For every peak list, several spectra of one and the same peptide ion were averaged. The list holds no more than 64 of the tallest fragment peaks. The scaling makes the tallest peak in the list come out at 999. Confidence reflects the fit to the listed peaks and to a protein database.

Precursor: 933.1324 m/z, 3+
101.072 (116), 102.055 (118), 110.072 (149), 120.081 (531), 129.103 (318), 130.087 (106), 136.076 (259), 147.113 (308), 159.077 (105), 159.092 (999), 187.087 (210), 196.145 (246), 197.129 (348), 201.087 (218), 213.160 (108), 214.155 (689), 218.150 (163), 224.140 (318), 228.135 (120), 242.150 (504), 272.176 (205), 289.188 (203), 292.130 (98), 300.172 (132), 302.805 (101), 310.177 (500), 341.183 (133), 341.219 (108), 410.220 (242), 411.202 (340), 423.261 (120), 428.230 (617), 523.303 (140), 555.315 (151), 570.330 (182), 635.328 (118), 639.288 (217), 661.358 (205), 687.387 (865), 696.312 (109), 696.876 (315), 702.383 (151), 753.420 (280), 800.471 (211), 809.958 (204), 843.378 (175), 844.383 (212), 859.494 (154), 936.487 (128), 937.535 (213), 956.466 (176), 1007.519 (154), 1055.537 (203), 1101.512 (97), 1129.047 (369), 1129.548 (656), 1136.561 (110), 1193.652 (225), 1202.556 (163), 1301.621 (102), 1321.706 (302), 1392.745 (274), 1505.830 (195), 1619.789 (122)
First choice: AESAEEN[+0.9840]GYQVIIAGAGGAAHLPGMIAAK (90%)
Modified residues: deamidation on N7
Formula: C121H193N33O41S
Calculated mass: 2796.3752 Da
Intensity explained: 38%
Source protein: N5-carboxyaminoimidazole ribonucleotide mutase (purE, P0AG18)
Protein positions: 55-83
Taxon: Escherichia coli
Residues whose order the peaks leave open: A1-E2, S3-Q10, G15-A16, G17-A20, P23-I26
Labelled peaks:
imm Q	101.072
imm E	102.055
imm H	110.072
y1-H2O	129.103
y1-NH3	130.087
imm Y	136.076
y1	147.113
b2	201.087
y2	218.150
internal IAG	242.150
y3	289.188
internal QVI	341.219
y15++	661.358
y7	687.387
y16++	696.876
y17++	753.420
y8	800.471
y18++	809.958
y19++	859.494
y9	937.535
y13	1193.652
y15	1321.706
y16	1392.745
y17	1505.830

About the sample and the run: Organism: Escherichia coli. Fragmentation by HCD.